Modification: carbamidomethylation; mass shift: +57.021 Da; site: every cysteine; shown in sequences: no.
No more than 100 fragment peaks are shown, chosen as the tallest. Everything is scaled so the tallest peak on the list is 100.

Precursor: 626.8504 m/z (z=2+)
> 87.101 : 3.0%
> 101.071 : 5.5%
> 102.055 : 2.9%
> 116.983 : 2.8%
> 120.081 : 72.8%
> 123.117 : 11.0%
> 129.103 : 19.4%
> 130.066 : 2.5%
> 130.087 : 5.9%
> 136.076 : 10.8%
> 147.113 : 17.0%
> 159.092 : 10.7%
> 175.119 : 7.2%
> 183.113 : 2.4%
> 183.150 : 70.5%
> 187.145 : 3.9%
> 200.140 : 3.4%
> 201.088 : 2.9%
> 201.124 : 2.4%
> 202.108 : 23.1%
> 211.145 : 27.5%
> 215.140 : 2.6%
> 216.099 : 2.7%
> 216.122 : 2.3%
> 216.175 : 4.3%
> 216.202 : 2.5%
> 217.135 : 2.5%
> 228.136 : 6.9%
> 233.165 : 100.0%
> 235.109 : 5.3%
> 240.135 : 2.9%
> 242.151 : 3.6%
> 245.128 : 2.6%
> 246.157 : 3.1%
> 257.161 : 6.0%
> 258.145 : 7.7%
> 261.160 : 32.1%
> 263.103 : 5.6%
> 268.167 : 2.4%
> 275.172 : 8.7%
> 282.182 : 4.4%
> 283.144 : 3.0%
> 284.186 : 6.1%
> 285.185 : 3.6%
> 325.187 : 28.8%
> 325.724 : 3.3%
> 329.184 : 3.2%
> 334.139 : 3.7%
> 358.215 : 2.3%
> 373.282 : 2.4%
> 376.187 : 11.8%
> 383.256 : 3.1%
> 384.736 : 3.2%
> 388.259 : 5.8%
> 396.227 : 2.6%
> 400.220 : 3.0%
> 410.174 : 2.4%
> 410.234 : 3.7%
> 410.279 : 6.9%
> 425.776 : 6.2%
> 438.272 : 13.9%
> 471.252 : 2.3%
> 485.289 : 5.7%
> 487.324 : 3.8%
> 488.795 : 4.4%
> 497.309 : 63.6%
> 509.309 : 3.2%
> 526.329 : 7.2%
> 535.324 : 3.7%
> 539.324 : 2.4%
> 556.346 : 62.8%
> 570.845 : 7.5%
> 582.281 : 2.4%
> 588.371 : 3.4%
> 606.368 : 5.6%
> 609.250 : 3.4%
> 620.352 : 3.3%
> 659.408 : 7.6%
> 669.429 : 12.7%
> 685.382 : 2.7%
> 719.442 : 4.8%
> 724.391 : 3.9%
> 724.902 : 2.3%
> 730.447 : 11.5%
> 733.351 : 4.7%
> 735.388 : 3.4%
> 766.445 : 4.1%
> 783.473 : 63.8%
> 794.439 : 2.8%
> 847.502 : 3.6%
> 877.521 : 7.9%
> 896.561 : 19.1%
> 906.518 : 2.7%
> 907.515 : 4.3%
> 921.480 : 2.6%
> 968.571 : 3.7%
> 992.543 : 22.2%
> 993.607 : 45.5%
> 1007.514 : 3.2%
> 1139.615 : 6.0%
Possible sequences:
1. IFDFAATNLIK 0.99
Modified residues: none
Theoretical neutral mass: 1251.6863 Da
Error: -0.1 ppm
Taxon: Ectocarpus siliculosus
Precursor neutral mass: 1251.686 Da
Stretches of unproven order: none
Matched peaks:
F immonium: 120.081
y1-H2O: 129.103
y1-NH3: 130.087
y1: 147.113
a2: 233.165
b2: 261.160
internal-TNL: 329.184
internal-DFA: 334.139
y3: 373.282
b3: 376.187
internal-ATNL: 400.220
internal-FDF: 410.174
y4: 487.324
y5: 588.371
y6: 659.408
y7: 730.447
y8: 877.521
y9: 992.543
y10: 1139.615

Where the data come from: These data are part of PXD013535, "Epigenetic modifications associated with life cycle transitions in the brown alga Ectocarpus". Taxon: Ectocarpus siliculosus. Digestion enzyme: trypsin. The measurements used Q Exactive HF-X as the mass spectrometer and HCD for fragmentation.